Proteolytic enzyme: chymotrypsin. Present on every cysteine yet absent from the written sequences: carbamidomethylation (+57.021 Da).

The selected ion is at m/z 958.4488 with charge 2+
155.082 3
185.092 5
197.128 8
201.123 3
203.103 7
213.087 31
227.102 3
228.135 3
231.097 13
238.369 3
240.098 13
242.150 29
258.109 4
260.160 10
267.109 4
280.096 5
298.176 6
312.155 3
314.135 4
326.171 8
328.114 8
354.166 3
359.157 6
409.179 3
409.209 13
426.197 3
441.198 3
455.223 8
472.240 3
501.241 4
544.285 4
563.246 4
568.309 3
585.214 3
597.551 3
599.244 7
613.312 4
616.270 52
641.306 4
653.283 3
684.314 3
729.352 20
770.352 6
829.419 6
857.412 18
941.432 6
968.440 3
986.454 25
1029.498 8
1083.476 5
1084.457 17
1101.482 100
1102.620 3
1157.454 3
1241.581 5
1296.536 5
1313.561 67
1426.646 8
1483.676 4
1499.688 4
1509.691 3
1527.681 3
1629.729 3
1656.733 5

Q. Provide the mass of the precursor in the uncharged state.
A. The expression (m/z − 1.00728) × 2 evaluates to 1914.883 Da.

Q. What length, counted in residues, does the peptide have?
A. It has 16 residues.

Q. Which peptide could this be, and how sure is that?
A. {"RETNDIQEDPDITEQL": "99%"}

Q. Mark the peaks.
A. 260.160 is y2+ | 501.241 is b4+ | 616.270 is b5+ | 729.352 is b6+ | 857.412 is b7+ | 986.454 is b8+ | 1101.482 is b9+ | 1313.561 is b11+ | 1426.646 is b12+ | 1527.681 is b13+ | 1656.733 is b14+ | 242.150 is y2-H2O+ | 472.240 is y4-H2O+ | 599.244 is b5-NH3+ | 968.440 is b8-H2O+ | 1083.476 is b9-H2O+ | 1084.457 is b9-NH3+ | 1296.536 is b11-NH3+ | 1509.691 is b13-H2O+ | 829.419 is a7+ | 1499.688 is a13+ | 185.092 is internal-DP-CO | 203.103 is internal-ET-CO | 213.087 is internal-DP | 231.097 is internal-ET | 240.098 is internal-QE-H2O | 258.109 is internal-QE | 326.171 is internal-PDI | 328.114 is internal-DPD | 359.157 is internal-TEQ | 441.198 is internal-DPDI

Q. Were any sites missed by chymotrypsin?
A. There are none.